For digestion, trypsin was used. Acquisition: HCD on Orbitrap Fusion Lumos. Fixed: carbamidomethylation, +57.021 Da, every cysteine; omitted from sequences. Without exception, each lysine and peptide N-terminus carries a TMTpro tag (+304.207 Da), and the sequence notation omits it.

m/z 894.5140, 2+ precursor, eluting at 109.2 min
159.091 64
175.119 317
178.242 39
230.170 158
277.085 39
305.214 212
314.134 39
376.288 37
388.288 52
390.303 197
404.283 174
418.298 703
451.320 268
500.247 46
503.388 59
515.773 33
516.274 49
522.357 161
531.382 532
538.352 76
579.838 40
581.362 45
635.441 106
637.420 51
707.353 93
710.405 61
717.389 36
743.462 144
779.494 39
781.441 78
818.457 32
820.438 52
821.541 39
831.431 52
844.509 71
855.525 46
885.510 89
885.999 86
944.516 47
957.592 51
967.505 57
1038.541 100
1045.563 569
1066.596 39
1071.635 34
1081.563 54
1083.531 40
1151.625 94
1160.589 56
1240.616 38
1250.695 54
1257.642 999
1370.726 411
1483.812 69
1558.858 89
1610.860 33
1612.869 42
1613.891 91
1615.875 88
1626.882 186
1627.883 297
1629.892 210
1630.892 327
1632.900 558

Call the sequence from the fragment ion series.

The neutral mass calculated from the precursor m/z 894.5140 and charge 2+ is 1787.013 Da.

y series, read from the C-terminus, beginning at water plus a proton (19.018):
y1 175.119: +156.101 = R
y 717.389: +542.270 = a gap, not read here
y 831.431: +114.042 = N
y 944.516: +113.085 = L/I
y 1045.563: +101.047 = T
y 1160.589: +115.026 = D
y 1257.642: +97.053 = P
y 1370.726: +113.084 = L/I
Gap between the last y ion and the whole peptide (MH+): 417.29 = L/I with the terminal +304.21

b series from the N-terminal end, starting value H+ (1.007):
b1 418.298: +417.291 = L/I with the terminal +304.21
b2 531.382: +113.084 = L/I
b4 743.462: +212.080 = a gap that may be D + P (this step gives no order)
b5 844.509: +101.047 = T
b6 957.592: +113.083 = L/I
b7 1071.635: +114.043 = N

Partial sequence: LLPDTLN[542.270 Da]R. Any L could be I.

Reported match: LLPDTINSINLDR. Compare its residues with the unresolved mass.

542.270 = SINLD (calculated 542.270)
Peptide mass: 1787.011 Da (calculated).

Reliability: confident
Fragment ions:
* 175.12 = y1
* 717.39 = y6
* 831.43 = y7
* 944.52 = y8
* 1045.56 = y9
* 1160.59 = y10
* 1257.64 = y11
* 1370.73 = y12
* 418.30 = b1
* 531.38 = b2
* 743.46 = b4
* 844.51 = b5
* 957.59 = b6
* 1071.64 = b7
* 500.25 = y4-NH3
* 1240.62 = y11-NH3
* 390.30 = a1
* 503.39 = a2
* 885.51 = p-H2O++
* 886.00 = p-NH3++
* 314.13 = PDT internal
* 305.21 = cleaved tag